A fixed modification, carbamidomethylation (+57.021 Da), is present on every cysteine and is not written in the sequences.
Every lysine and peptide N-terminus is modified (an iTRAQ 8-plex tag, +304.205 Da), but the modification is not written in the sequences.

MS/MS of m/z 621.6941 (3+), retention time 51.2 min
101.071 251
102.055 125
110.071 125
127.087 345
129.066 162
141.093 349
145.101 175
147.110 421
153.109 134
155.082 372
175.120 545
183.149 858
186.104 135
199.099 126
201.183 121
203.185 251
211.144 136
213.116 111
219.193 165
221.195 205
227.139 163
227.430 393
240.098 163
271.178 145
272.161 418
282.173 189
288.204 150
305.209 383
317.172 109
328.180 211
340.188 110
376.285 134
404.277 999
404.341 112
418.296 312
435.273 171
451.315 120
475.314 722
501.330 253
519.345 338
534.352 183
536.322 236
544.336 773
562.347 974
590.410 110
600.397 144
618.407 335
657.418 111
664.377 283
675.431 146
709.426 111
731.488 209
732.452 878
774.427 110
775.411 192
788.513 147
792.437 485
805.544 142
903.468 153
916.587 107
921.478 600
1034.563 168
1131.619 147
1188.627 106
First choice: VASLGPIEQQTFLR
Chance of being right: 99%
PTMs: only the fixed ones; Elemental formula: C77[13C]7H139N22[15N]O24; Precursor mass error: +1.9 ppm; Cleavages seen: 13 of 13; Residues the ladder does not order: none
Peak identities:
175.120 y_1+
288.204 y_2+
435.273 y_3+
536.322 y_4+
664.377 y_5+
792.437 y_6+
921.478 y_7+
1034.563 y_8+
1131.619 y_9+
1188.627 y_10+
404.277 b_1+
475.314 b_2+
562.347 b_3+
675.431 b_4+
732.452 b_5+
271.178 y_2-NH3+
774.427 y_6-H2O+
775.411 y_6-NH3+
903.468 y_7-H2O+
544.336 b_3-H2O+
657.418 b_4-H2O+
376.285 a_1+
534.352 a_3+
127.087 int(GP-CO)
155.082 int(GP)
183.149 int(PI-CO)
211.144 int(PI)
272.161 int(ASL)
340.188 int(PIE)
101.071 Q immonium
102.055 E immonium

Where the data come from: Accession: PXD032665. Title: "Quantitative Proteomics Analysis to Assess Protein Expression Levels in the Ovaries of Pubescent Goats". Sample origin: Capra hircus. Experimental condition: strain: Anhui white goat; material: ovary; itraq mix: prepubertal and pubertal ovaries. Protease: trypsin. Which instrument? Q Exactive HF.